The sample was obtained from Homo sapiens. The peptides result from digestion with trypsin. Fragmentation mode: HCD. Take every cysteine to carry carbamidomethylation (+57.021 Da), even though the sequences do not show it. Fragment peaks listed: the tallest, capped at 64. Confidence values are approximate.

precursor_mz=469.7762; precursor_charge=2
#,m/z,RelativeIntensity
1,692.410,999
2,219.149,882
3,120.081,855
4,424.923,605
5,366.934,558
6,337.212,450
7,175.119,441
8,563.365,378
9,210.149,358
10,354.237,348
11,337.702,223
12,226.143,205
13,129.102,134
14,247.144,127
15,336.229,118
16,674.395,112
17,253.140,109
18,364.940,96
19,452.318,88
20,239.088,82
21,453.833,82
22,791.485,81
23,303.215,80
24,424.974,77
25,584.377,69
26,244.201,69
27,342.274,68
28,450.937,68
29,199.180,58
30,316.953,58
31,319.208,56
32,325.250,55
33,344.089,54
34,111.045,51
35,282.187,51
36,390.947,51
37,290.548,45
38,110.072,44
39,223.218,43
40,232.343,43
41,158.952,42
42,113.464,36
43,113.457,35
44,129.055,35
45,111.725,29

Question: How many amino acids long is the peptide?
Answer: The peptide is 7 residues long.

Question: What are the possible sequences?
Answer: FVEFLKR 0.95

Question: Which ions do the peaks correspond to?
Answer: 175.119 (y1 +R), 303.215 (y2 +K), 563.365 (y4 +FL), 282.187 (y4^2), 692.410 (y5 +E), 791.485 (y6 +V), 247.144 (b2 +FV), 674.395 (y5-H2O), 337.702 (y5-H2O^2), 219.149 (a2), 120.081 (imm. F)